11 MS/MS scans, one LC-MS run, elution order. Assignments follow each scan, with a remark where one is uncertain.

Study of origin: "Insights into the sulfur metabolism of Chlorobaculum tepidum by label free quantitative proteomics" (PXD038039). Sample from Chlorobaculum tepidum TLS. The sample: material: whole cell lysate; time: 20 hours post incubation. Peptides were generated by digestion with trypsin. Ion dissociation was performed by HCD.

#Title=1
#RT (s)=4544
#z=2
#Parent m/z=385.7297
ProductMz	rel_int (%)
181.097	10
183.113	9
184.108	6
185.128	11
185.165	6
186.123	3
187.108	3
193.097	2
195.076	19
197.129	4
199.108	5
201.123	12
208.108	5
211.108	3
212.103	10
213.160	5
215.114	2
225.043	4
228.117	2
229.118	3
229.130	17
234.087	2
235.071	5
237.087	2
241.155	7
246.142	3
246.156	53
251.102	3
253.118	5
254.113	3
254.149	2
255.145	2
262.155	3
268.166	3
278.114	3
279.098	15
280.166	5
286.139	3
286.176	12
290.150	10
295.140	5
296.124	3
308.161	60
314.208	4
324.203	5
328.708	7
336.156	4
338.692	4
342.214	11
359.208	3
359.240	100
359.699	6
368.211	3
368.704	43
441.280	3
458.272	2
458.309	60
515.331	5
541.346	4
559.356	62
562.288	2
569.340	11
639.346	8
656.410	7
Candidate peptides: no confident match
Precursor neutral mass: 769.445 Da

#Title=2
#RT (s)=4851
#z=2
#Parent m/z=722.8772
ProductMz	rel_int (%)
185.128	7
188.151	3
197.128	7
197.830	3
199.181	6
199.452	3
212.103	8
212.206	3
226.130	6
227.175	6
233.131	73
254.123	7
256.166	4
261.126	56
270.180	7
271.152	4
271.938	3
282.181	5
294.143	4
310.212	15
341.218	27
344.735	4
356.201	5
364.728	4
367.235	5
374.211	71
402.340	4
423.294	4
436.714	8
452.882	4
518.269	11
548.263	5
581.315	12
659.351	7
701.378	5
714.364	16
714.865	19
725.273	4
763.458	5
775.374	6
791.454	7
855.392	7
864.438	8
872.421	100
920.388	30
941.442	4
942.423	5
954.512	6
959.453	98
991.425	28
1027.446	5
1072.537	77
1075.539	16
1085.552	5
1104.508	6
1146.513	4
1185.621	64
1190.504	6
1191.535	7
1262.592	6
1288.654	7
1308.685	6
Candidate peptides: {"RNVPNPIYMQGR": 0.90}
Calculated mass: 1443.7405 Da | Matched intensity: 12% | Protein's organism: Chlorobaculum tepidum | Precursor neutral mass: 1443.740 Da
Ion assignments: 714.87 is p-NH3²⁺ isotope; 1075.54 is y9; 714.36 is p-NH3²⁺; 581.32 is b5; 864.44 is y7; 254.12 is b2-NH3; 1288.65 is y11; 791.45 is b7; 954.51 is b8; 763.46 is a7; 1085.55 is b9; 271.15 is b2
Another precursor seems to contribute: M(+15.99)ILLSPQEQQSR (2+), giving 261.13 is b2; 374.21 is b3; 518.27 is y4; 775.37 is y6; 872.42 is y7; 959.45 is y8; 1072.54 is y9; 1185.62 is y10

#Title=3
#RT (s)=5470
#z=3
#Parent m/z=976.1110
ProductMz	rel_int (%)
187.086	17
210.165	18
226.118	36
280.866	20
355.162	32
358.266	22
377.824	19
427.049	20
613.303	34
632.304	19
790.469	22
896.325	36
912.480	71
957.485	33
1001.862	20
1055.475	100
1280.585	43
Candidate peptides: not identified
Precursor neutral mass: 2925.311 Da

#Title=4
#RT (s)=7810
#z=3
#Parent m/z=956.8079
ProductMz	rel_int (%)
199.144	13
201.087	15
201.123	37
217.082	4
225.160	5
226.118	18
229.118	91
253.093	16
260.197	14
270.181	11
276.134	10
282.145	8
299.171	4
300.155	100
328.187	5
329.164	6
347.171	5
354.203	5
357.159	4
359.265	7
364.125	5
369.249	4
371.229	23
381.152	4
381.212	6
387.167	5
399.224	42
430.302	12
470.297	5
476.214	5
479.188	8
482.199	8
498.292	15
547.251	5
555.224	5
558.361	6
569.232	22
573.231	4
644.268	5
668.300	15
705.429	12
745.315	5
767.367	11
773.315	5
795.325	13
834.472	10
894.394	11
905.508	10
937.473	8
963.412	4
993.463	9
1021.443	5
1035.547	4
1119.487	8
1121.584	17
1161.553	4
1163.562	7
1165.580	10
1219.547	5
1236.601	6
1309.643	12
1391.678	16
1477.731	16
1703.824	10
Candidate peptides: {"VEAVVVSTQHDPEPAGMSEAEFQAVIK": 0.99}
Calculated mass: 2867.4011 Da | Matched intensity: 77% | Protein's organism: Chlorobaculum tepidum | Precursor neutral mass: 2867.402 Da
Ion assignments: 300.16 is b3; 229.12 is b2; 399.22 is b4; 201.12 is a2; 371.23 is a4; 226.12 is int. PAG; 1121.58 is y10; 253.09 is int. HD; 1477.73 is y14; 1391.68 is b13; 498.29 is b5; 201.09 is int. EA; 260.20 is y2; 199.14 is int. VV; 1309.64 is y12; 705.43 is y6; 430.30 is y4; 270.18 is int. AVV; 276.13 is int. FQ; 1703.82 is y16; 905.51 is y8; 1165.58 is b11; 834.47 is y7; 479.19 is int. HDPE; 482.20 is int. TQHD; 282.15 is b3-H2O; 359.27 is y3; 558.36 is y5; 381.21 is b4-H2O; 476.21 is int. AEFQ; 470.30 is a5; 347.17 is int. FQA; 573.23 is int. PAGMSE; 299.17 is int. QAV; 217.08 is int. SE; 381.15 is int. QHD; 369.25 is int. AVVV; 357.16 is int. PAGM

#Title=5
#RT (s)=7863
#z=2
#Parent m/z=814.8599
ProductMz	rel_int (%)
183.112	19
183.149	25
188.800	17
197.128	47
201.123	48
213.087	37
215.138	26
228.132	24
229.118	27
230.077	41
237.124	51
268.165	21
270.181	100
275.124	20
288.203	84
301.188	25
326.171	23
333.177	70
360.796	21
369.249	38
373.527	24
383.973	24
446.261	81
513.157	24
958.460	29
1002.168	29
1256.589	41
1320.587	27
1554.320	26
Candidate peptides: none found
Precursor neutral mass: 1627.705 Da

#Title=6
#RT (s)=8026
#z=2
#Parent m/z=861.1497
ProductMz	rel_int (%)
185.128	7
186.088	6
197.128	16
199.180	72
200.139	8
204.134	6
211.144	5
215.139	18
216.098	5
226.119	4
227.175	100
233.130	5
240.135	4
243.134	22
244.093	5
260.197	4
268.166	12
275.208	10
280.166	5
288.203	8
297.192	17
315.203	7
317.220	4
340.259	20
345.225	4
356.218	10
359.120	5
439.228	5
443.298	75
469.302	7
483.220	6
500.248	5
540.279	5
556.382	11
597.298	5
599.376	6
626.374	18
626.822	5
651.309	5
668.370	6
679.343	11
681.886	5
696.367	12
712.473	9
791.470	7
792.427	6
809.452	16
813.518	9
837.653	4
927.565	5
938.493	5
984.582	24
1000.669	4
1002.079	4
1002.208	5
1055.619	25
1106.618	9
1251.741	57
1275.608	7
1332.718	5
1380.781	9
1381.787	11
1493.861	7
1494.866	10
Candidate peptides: no confident match
Precursor neutral mass: 1720.285 Da

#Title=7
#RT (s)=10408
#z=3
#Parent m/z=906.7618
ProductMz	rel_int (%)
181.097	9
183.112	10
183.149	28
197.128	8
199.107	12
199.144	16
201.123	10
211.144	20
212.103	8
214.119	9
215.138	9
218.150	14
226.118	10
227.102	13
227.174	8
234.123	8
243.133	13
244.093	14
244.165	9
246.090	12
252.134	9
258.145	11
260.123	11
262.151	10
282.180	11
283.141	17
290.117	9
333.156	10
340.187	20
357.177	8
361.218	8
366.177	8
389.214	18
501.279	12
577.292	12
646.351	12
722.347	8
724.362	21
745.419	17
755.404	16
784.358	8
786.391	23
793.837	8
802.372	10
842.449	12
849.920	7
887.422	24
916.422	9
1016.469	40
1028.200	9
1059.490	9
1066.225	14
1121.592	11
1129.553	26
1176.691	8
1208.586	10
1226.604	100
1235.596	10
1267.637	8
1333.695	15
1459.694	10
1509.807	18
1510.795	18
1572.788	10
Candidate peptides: {"TMGVDQAVNYANDLPLEYFSEVSR": 0.90}
Calculated mass: 2717.2643 Da | Matched intensity: 34% | Protein's organism: Chlorobaculum tepidum | Precursor neutral mass: 2717.264 Da
Ion assignments: 1226.60 is y10; 1016.47 is y8; 1129.55 is y9; 887.42 is y7; 724.36 is y6; 340.19 is int. PLE; 577.29 is y5; 802.37 is b8; 262.15 is y2; 1208.59 is y10-H2O; 290.12 is b3; 916.42 is b9; 784.36 is b8-H2O; 361.22 is y3

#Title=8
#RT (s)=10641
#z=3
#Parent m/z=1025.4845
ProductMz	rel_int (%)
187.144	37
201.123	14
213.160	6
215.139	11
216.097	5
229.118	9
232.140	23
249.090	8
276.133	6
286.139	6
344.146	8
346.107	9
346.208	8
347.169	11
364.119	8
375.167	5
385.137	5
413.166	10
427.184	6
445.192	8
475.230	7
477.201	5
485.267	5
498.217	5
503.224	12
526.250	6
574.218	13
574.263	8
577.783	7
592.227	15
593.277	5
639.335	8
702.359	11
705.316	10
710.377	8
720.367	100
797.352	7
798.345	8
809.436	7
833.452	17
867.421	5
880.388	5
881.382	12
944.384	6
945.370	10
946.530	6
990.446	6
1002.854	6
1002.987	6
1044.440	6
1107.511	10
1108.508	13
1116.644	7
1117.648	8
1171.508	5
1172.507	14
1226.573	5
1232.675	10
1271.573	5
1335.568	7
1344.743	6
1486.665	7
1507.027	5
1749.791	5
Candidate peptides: no confident match
Precursor neutral mass: 3073.432 Da

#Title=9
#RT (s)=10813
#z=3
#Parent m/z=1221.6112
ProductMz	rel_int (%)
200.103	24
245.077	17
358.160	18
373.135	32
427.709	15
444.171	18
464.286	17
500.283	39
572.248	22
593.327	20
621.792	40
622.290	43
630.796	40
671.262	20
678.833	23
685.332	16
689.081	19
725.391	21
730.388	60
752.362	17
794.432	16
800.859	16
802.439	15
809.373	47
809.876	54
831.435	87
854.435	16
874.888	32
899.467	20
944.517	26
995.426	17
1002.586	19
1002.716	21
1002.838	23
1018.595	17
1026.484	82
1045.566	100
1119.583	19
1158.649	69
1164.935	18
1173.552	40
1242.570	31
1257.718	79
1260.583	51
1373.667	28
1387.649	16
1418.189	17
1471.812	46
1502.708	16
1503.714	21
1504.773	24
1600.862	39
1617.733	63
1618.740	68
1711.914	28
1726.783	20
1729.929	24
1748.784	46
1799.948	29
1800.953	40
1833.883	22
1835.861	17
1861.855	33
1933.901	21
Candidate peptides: no reliable match
Precursor neutral mass: 3661.812 Da

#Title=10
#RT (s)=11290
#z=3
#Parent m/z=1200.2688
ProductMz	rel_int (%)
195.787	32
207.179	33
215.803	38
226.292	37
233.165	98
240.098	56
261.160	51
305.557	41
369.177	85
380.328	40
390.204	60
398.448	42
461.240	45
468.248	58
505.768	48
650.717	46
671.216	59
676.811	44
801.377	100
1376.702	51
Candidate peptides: unidentified
Precursor neutral mass: 3597.785 Da

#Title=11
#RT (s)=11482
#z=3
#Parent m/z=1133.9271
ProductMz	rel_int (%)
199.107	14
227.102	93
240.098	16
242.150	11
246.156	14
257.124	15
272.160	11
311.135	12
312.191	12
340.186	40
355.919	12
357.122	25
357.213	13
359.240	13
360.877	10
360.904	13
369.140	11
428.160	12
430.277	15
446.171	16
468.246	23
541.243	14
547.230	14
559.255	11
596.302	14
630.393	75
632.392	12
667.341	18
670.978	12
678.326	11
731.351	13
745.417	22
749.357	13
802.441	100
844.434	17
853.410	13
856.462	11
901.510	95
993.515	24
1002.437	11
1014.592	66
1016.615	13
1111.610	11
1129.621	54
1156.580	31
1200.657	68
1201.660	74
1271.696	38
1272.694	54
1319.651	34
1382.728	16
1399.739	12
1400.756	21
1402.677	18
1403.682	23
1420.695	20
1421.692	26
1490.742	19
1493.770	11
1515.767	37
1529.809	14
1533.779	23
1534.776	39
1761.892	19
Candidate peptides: {"EMNAIILAHYYTLPEIQQAADIVGDSLALAR": 0.99}
Calculated mass: 3398.7544 Da | Matched intensity: 81% | Protein's organism: Chlorobaculum tepidum | Precursor neutral mass: 3398.759 Da
Ion assignments: 802.44 is y8; 901.51 is y9; 227.10 is int. PE; 630.39 is y6; 1201.66 is y12 isotope; 1200.66 is y12; 1014.59 is y10; 1272.69 is y13 isotope; 1129.62 is y11; 340.19 is int. LPE; 1534.78 is b13 isotope; 1271.70 is y13; 1515.77 is b13-H2O; 1319.65 is b11; 1156.58 is b10; 1421.69 is b12 isotope; 357.12 is b3-H2O; 993.52 is b9; 1403.68 is b12-H2O isotope; 468.25 is int. PEIQ; 1533.78 is b13; 745.42 is y7; 1420.70 is b12; 1402.68 is b12-H2O; 667.34 is int. PEIQQA; 1382.73 is y14-NH3; 446.17 is b4; 430.28 is y4; 257.12 is int. QQ; 199.11 is int. PE-CO; 541.24 is b5-H2O; 246.16 is y2; 596.30 is int. PEIQQ; 359.24 is y3; 428.16 is b4-H2O; 312.19 is int. TLP; 242.15 is int. IQ; 1111.61 is y11-H2O; 559.26 is b5; 856.46 is b8; 272.16 is int. SLA